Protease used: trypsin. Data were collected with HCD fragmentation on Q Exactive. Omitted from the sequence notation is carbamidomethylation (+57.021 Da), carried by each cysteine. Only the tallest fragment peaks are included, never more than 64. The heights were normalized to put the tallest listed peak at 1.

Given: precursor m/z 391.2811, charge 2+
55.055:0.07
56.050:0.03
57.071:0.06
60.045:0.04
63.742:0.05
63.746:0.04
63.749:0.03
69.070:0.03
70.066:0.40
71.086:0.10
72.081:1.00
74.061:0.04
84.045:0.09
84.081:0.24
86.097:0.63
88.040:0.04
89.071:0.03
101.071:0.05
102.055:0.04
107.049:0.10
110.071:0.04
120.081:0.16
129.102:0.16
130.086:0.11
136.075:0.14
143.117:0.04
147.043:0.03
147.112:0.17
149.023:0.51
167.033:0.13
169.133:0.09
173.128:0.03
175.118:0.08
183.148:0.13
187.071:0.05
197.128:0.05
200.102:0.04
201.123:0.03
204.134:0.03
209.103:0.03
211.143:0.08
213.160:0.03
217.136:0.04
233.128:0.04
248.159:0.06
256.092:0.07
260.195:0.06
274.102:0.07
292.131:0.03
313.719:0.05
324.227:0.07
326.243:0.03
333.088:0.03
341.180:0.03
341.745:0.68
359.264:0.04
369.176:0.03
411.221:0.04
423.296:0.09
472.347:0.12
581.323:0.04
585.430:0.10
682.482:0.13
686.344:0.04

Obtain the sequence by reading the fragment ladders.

The precursor sits at m/z 391.2811 with charge 2+, so the neutral mass is 780.548 Da.

Start at 19.018 (water plus a proton) and follow the y series from the C-terminus:
y1 147.112: +128.094 = K
y2 260.195: +113.083 = L/I
y3 359.264: +99.069 = V
y4 472.347: +113.083 = L/I
y5 585.430: +113.083 = L/I
y6 682.482: +97.052 = P
From the final y ion to the full peptide (MH+): 99.07 = V

The b-ion series, read from the N-terminus, with a start of 1.007 (one proton):
b2 197.128: +196.121 = a mass that would fit P + V
b4 423.296: +226.168 = maybe L/I + L/I
Subtract the last b ion from the whole peptide (MH+, less water): 340.25 = a gap (residues unknown)

The matching sequence is VPILVIK, which has a calculated mass of 780.547 Da. The mass differences alone cannot distinguish L from I.

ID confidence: very strong, 99%
Peak annotations: 72.081 (V immonium), 341.745 (y6^2+), 86.097 (L/I immonium), 70.066 (P immonium), 84.081 (K-NH3 immonium), 147.112 (y1), 129.102 (y1-H2O), 183.148 (internal PI-CO), 682.482 (y6), 472.347 (y4), 130.086 (y1-NH3), 585.430 (y5), 423.296 (b4), 169.133 (a2), 211.143 (internal PI), 324.227 (internal PIL), 260.195 (y2), 197.128 (b2), 359.264 (y3), 326.243 (internal ILV), 213.160 (internal LV)